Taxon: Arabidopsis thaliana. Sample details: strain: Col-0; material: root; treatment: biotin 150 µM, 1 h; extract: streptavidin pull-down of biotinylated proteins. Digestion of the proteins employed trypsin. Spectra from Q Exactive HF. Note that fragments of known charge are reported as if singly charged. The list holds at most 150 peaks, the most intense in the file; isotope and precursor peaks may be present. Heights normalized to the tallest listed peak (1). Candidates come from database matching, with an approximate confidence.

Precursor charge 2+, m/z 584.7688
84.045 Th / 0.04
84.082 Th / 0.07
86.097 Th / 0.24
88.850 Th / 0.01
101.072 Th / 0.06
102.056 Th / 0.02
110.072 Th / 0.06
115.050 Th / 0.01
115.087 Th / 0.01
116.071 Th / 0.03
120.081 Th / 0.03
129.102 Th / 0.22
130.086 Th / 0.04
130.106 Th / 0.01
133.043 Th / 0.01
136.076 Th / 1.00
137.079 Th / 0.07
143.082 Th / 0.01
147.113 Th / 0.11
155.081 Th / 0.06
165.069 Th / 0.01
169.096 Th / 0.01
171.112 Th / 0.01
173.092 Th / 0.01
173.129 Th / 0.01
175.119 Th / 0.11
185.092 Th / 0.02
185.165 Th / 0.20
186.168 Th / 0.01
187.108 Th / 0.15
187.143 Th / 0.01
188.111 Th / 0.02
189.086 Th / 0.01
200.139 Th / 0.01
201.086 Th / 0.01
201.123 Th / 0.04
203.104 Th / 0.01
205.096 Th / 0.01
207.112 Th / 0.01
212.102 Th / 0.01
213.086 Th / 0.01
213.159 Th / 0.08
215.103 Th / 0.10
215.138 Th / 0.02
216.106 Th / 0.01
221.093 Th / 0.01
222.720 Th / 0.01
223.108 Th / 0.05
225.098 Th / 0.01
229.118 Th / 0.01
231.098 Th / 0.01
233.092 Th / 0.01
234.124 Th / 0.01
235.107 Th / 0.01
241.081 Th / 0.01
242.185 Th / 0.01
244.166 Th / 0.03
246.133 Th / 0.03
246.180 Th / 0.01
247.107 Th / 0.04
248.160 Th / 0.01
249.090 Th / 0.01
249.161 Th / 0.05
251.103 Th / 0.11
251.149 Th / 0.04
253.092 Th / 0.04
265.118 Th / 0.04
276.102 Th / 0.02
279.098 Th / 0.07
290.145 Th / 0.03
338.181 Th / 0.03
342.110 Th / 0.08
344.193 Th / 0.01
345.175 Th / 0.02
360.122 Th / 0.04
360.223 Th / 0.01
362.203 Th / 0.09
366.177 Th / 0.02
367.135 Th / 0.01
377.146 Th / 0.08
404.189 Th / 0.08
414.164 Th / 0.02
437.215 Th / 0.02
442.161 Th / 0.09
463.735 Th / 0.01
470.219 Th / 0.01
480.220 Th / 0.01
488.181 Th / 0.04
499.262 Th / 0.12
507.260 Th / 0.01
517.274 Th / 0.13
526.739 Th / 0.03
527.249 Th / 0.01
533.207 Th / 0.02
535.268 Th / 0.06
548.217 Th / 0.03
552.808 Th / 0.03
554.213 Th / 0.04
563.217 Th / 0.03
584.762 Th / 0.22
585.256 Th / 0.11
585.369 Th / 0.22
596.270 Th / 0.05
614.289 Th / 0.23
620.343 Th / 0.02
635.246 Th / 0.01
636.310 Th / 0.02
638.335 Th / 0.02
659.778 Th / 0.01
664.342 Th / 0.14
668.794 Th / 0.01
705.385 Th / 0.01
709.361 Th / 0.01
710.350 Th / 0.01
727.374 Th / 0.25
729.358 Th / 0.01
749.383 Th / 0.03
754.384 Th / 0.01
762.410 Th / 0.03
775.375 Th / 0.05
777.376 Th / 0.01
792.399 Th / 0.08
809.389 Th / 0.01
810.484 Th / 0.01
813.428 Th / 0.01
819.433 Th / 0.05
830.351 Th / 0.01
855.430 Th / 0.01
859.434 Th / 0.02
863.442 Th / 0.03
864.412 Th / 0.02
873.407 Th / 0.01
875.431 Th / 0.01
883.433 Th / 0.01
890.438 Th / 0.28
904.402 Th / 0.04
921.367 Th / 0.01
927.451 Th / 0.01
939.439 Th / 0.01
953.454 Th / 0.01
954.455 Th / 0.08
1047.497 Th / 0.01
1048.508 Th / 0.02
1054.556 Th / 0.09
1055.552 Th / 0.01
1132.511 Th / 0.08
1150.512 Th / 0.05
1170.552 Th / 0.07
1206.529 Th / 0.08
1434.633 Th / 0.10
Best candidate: [+27.9949]-SYYIDHNTK
Conf.: tentative, 60%
Next best: S[+27.9949]YYIDHNTK, speculative, 30%
The doubt is over which residue is modified.
Neutral mass: 1167.523 Da
Interpreted peaks, assuming the first: y1 +K at 147.11 | y2 +T at 248.16 | y3 +N at 362.20 | y4 +H at 499.26 | y5 +D at 614.29 | y6 +I at 727.37 | y7 +Y at 890.44 | y8^2+ +Y at 527.25 | b2 +[+27.9949]-SY at 279.10 | b3 +Y at 442.16 | b7 at 921.37 | y1-H2O at 129.10 | y1-NH3 at 130.09 | y3-H2O at 344.19 | y3-NH3 at 345.18 | y6-H2O at 709.36 | y6-NH3 at 710.35 | y7-NH3 at 873.41 | a2 at 251.10 | a3 at 414.16 | internal ID-CO at 201.12 | internal DH-CO at 225.10 | internal ID at 229.12 | internal DH at 253.09 | internal IDH at 366.18 | internal DHN at 367.14 | internal IDHN at 480.22 | imm. K-NH3 at 84.08 | imm. L/I at 86.10 | imm. H at 110.07 | imm. Y at 136.08 | y1-H2O iso1 at 130.11 | imm. Y iso1 at 137.08